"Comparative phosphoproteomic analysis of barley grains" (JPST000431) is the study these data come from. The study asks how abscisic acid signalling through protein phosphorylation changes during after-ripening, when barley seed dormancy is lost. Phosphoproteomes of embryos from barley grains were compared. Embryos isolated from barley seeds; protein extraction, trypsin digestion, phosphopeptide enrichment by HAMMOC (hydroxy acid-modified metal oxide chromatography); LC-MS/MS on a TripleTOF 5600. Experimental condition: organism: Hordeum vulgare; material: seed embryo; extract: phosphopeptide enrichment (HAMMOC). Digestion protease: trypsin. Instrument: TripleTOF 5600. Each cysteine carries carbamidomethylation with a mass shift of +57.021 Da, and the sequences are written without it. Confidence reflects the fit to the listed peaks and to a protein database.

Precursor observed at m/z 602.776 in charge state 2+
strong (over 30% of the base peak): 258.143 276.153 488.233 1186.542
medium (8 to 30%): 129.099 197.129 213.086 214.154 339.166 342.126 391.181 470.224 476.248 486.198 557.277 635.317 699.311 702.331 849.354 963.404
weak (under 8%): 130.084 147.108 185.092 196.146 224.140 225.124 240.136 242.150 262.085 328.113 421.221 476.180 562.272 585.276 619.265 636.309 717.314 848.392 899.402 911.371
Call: QLNM(ox)VDPDEK
ID confidence: 90%
Elemental formula: C49H81N13O20S; Bonds covered: 6 of 9; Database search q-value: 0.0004; Measured neutral mass: 1203.537 Da
Assignments: 276.15 y2, 391.18 y3, 488.23 y4, 702.33 y6, 849.35 y7, 963.40 y8, 242.15 b2, 717.31 b6, 258.14 y2-H2O, 470.22 y4-H2O, 899.40 y8-CH4SO, 224.14 b2-H2O, 225.12 b2-NH3, 339.17 b3-NH3, 486.20 b4-NH3, 585.28 b5-NH3, 699.31 b6-H2O, 214.15 a2, 185.09 internal DP-CO, 213.09 internal DP, 262.09 internal NM(ox), 328.11 internal DPD, 342.13 internal PDE, 476.18 internal NM(ox)VD